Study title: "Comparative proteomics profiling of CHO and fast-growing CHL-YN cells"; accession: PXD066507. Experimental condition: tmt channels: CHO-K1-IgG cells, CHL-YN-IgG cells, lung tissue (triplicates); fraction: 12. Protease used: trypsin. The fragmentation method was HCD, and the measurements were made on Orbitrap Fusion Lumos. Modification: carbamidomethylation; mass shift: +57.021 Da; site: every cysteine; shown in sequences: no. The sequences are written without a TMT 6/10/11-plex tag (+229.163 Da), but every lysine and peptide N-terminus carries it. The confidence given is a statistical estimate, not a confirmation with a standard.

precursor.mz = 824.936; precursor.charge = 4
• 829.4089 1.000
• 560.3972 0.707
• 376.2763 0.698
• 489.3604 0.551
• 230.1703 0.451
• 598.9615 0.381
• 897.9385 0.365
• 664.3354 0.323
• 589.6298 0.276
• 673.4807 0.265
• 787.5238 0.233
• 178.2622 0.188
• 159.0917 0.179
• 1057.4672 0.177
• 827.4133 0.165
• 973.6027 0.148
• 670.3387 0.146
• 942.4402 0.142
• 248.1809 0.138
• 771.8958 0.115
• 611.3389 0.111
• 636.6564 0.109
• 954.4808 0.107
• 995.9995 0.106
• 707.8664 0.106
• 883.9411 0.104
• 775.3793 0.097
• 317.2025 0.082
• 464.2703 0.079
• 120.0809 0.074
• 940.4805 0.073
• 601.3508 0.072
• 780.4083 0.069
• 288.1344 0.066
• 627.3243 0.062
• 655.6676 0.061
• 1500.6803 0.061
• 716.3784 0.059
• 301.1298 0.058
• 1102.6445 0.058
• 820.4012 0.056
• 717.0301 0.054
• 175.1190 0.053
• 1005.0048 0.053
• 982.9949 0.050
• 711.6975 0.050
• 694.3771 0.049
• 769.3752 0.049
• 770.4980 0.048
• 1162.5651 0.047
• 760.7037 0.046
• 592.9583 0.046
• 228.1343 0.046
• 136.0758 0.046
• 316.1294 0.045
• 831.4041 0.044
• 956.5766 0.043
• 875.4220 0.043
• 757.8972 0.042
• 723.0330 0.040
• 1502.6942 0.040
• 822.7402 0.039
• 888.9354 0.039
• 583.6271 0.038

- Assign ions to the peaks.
  y1 (376.2763) | y2 (489.3604) | y3 (560.3972) | y4 (673.4807) | y5 (787.5238) | y6 (973.6027) | y7 (1102.6445) | b1 (317.2025) | b2 (464.2703) | b3 (611.3389) | b5 (827.4133) | b6 (942.4402) | b7 (1057.4672) | b8 2+ (707.8664) | b9 2+ (771.8958) | b10 2+ (829.4089) | b11 2+ (897.9385) | b11 3+ (598.9615) | b12 2+ (954.4808) | b12 3+ (636.6564) | b13 2+ (1005.0048) | b13 3+ (670.3387) | b15 2+ (1162.5651) | b15 3+ (775.3793) | b17 3+ (875.4220) | y5-NH3 (770.4980) | y6-NH3 (956.5766) | b4-H2O (694.3771) | b10-H2O 2+ (820.4012) | b11-H2O 2+ (888.9354) | b13-H2O 2+ (995.9995) | int(NL) (228.1343) | int(TW) (288.1344) | int(WN) (301.1298) | int(WE) (316.1294) | int(DKQ) (601.3508) | int(DDKQ) (716.3784) | immonium F (120.0809) | immonium W (159.0917) | intact tag (230.1703)

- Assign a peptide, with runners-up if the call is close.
  SFFTDDDKQDHLTWEWNLAIK [99%]